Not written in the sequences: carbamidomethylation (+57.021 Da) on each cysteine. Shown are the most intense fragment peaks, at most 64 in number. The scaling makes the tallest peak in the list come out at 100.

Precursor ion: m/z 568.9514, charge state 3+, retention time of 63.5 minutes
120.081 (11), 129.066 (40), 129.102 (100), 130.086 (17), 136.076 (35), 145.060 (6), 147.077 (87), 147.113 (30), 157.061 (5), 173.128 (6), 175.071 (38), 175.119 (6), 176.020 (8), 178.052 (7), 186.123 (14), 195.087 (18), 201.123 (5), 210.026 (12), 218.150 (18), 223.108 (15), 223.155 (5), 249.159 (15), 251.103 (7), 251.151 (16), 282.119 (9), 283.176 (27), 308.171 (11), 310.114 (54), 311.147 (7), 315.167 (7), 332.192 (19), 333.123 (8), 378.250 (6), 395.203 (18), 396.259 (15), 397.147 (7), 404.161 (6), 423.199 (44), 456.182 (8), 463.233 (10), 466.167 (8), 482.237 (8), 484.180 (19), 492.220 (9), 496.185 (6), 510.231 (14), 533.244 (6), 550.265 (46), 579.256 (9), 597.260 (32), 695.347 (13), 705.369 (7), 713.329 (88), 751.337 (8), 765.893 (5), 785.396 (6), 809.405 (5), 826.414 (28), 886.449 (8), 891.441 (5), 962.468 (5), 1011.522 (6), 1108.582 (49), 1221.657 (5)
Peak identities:
* 129.102 = y1-H2O
* 130.086 = y1-NH3
* 136.076 = Y immonium
* 147.077 = a2
* 147.113 = y1
* 157.061 = b2-H2O
* 175.071 = b2
* 186.123 = internal GK
* 195.087 = internal GH
* 201.123 = y2-NH3
* 218.150 = y2
* 223.108 = internal YS-CO
* 223.155 = internal HL-CO
* 251.103 = internal YS
* 251.151 = internal HL
* 283.176 = internal PGK
* 308.171 = internal GHL
* 310.114 = internal N[+0.9840]GH
* 315.167 = y3-NH3
* 332.192 = y3
* 333.123 = internal SMN
* 396.259 = internal LPGK
* 397.147 = internal SN[+0.9840]GH
* 404.161 = internal SMNA
* 423.199 = internal N[+0.9840]GHL
* 456.182 = a5
* 463.233 = y4
* 466.167 = b5-H2O
* 484.180 = b5
* 496.185 = internal YSMN
* 533.244 = y5-NH3
* 550.265 = y5
* 579.256 = b6-H2O
* 597.260 = b6
* 713.329 = y6
* 751.337 = b8
* 765.893 = y14 2+
* 809.405 = y15 2+
* 826.414 = y7
* 1011.522 = y9
* 1108.582 = y10
* 1221.657 = y11
Assignment: SSN[+0.9840]GHLPGKIYSMNAK
Confidence in the match: 0.95
Formula: C73H117N21O24S
Theoretical neutral mass: 1703.8301 Da
Precursor error: +1.3 ppm
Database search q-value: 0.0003
Protein: Uncharacterized protein (LtaPh_0805500, A0A640KEM1)
Species: Leishmania tarentolae
Neutral mass: 1703.832 Da
Order taken from the database: N3-H5

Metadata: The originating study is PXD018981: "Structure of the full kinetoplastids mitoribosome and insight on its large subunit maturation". Species in the dataset: Leishmania tarentolae and Trypanosoma cruzi cruzi. The sample was digested using trypsin. The mass spectrometer used was Q Exactive, with HCD as the fragmentation method.